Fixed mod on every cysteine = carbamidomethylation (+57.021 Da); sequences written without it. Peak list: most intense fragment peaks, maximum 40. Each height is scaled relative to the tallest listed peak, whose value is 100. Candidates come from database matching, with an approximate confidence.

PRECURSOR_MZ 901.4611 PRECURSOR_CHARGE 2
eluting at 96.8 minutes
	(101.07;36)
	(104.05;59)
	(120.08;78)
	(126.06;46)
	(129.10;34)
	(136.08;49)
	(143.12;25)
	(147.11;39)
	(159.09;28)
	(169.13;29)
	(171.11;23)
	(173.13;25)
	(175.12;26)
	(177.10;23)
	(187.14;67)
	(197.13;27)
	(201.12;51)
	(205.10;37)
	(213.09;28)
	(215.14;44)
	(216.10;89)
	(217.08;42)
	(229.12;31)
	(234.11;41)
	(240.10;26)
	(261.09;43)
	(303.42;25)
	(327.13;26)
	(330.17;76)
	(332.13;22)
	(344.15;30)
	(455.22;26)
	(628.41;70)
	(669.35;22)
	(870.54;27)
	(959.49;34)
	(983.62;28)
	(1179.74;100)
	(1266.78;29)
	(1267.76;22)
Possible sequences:
  TIDIEPDIETLLSQQS (prob. 70%)
Ion assignments:
	(101.07;36) imm. Q
	(104.05;59) ?
	(120.08;78) ?
	(126.06;46) ?
	(129.10;34) ?
	(136.08;49) ?
	(143.12;25) ?
	(147.11;39) ?
	(159.09;28) ?
	(169.13;29) ?
	(171.11;23) ?
	(173.13;25) ?
	(175.12;26) ?
	(177.10;23) ?
	(187.14;67) a2+
	(197.13;27) b2-H2O+
	(201.12;51) ?
	(205.10;37) ?
	(213.09;28) ?
	(215.14;44) b2+
	(216.10;89) y2-H2O+
	(217.08;42) y2-NH3+
	(229.12;31) ?
	(234.11;41) y2+
	(240.10;26) ?
	(261.09;43) ?
	(303.42;25) ?
	(327.13;26) ?
	(330.17;76) b3+
	(332.13;22) ?
	(344.15;30) y3-H2O+
	(455.22;26) int(DIEP)
	(628.41;70) ?
	(669.35;22) b6+
	(870.54;27) ?
	(959.49;34) ?
	(983.62;28) ?
	(1179.74;100) ?
	(1266.78;29) ?
	(1267.76;22) ?

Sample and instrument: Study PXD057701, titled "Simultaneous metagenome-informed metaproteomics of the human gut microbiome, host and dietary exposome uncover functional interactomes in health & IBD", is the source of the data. Species listed for the study: Homo sapiens and Mus musculus. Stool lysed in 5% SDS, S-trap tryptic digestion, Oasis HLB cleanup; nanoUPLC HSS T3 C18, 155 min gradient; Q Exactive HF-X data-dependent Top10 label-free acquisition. Enzyme: trypsin. The data were collected using HCD fragmentation.